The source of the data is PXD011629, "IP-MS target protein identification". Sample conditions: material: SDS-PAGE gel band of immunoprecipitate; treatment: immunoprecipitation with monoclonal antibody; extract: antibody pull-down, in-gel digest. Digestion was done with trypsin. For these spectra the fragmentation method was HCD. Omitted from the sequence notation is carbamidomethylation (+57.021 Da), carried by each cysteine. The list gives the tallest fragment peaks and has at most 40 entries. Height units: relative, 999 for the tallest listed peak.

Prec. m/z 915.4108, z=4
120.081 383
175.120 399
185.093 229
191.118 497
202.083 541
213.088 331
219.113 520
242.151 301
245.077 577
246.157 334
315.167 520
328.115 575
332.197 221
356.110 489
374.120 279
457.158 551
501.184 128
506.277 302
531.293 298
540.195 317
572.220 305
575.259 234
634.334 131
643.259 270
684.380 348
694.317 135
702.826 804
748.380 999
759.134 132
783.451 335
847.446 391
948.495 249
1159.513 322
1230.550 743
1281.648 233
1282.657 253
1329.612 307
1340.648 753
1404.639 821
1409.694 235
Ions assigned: 175.120 -> y1 | 246.157 -> y2 | 506.277 -> y4 | 634.334 -> y5 | 748.380 -> y6 | 847.446 -> y7 | 948.495 -> y8 | 1404.639 -> y12 | 702.826 -> y12^2 | 219.113 -> b2 | 332.197 -> b3 | 531.293 -> b5 | 1281.648 -> b11 | 684.380 -> y6-CH4SO | 783.451 -> y7-CH4SO | 1340.648 -> y12-CH4SO | 694.317 -> y12-NH3^2 | 191.118 -> a2 | 185.093 -> internal PD-CO | 213.088 -> internal PD | 242.151 -> internal LQ | 245.077 -> internal DE | 315.167 -> internal TVN | 328.115 -> internal PDD | 356.110 -> internal DEE-H2O | 374.120 -> internal DEE | 457.158 -> internal PDDE | 120.081 -> F immonium | 1282.657 -> b11 iso1
Interpretation: AFLQAILEHEEQDEEEDEVPDDETVNQM[+15.9949]IAR - 0.90
Precursor mass error: -3.4 ppm; Explained intensity: 78%; Observed mass: 3657.614 Da; Stretches of unproven order: A1-F2, Q4-A5, I6-E11, Q12-V19, P20-E23, M28-I29